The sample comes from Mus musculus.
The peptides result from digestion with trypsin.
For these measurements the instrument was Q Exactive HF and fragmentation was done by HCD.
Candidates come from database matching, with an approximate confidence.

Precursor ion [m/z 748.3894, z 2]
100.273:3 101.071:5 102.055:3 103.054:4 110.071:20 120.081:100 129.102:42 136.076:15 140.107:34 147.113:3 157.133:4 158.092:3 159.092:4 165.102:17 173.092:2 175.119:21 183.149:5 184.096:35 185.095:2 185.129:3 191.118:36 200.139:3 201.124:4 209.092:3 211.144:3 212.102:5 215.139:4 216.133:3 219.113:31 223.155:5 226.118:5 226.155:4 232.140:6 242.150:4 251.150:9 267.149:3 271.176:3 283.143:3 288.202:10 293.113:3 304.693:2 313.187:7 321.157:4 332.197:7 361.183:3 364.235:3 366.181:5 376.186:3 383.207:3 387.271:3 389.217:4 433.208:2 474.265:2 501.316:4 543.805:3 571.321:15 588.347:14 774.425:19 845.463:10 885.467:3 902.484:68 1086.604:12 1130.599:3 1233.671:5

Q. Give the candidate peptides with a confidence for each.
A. AFFK[Succinyl]GAWSNVLR
Probability correct: 0.99
Other contenders: none in contention

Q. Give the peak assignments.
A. 120.081 is Imm-F, 158.092 is y1-NH3, 159.092 is Imm-W, 175.119 is y1, 191.118 is a2, 219.113 is b2, 271.176 is y2-NH3, 288.202 is y2, 366.181 is b3, 376.186 is FK[Succinyl] internal, 387.271 is y3, 433.208 is FK[Succinyl]G internal, 501.316 is y4, 571.321 is y5-NH3, 588.347 is y5, 774.425 is y6, 845.463 is y7, 902.484 is y8, 1130.599 is y9